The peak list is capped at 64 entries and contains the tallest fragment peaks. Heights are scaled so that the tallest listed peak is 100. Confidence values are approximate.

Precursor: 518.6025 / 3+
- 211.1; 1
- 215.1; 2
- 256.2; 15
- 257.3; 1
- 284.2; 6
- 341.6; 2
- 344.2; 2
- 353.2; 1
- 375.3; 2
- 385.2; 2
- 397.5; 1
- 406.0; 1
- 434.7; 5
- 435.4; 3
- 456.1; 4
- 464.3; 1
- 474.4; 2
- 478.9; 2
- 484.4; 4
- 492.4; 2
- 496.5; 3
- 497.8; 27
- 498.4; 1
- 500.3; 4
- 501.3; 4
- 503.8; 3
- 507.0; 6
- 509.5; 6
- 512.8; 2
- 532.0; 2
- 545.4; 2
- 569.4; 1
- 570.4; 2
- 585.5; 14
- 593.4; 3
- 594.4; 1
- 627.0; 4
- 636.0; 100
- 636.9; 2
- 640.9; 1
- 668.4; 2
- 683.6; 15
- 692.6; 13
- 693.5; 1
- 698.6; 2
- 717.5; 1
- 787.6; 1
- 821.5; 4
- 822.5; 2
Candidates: {"(+57.02)-LLTGEDGEHAVLSR": "leaning"}
Neutral mass: 1552.786 Da
Fragment annotation:
- 211.1; 1 unknown
- 215.1; 2 unknown
- 256.2; 15 a2
- 257.3; 1 unknown
- 284.2; 6 b2
- 341.6; 2 unknown
- 344.2; 2 unknown
- 353.2; 1 unknown
- 375.3; 2 unknown
- 385.2; 2 b3
- 397.5; 1 unknown
- 406.0; 1 unknown
- 434.7; 5 y8^2+
- 435.4; 3 unknown
- 456.1; 4 unknown
- 464.3; 1 unknown
- 474.4; 2 unknown
- 478.9; 2 unknown
- 484.4; 4 unknown
- 492.4; 2 unknown
- 496.5; 3 unknown
- 497.8; 27 unknown
- 498.4; 1 unknown
- 500.3; 4 unknown
- 501.3; 4 unknown
- 503.8; 3 unknown
- 507.0; 6 unknown
- 509.5; 6 unknown
- 512.8; 2 unknown
- 532.0; 2 unknown
- 545.4; 2 unknown
- 569.4; 1 unknown
- 570.4; 2 unknown
- 585.5; 14 y11^2+
- 593.4; 3 unknown
- 594.4; 1 unknown
- 627.0; 4 unknown
- 636.0; 100 y12^2+
- 636.9; 2 unknown
- 640.9; 1 unknown
- 668.4; 2 unknown
- 683.6; 15 y13-H2O^2+
- 692.6; 13 y13^2+
- 693.5; 1 unknown
- 698.6; 2 unknown
- 717.5; 1 unknown
- 787.6; 1 unknown
- 821.5; 4 unknown
- 822.5; 2 unknown

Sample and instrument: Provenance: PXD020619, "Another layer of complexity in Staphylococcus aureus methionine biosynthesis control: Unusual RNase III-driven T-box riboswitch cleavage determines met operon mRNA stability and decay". Sample: Staphylococcus aureus subsp. aureus str. Newman. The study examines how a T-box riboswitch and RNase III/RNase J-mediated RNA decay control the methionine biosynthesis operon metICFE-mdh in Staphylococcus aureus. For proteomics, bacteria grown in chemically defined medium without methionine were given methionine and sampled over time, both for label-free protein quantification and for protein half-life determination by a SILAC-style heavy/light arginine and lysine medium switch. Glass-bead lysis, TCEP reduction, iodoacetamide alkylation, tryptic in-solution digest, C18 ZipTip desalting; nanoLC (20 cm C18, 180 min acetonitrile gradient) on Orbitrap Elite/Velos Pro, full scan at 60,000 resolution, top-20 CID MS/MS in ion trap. Sample details: strain: Newman; material: cells; medium: chemically defined medium without methionine; treatment: methionine addition after methionine deprivation; dose: 10 mM methionine; time: 240 min after methionine addition; method: Orbitrap Elite, label-free. Proteins were digested with trypsin. The technique used to fragment the peptides was CID. Fragment m/z values are accurate only to about 0.5.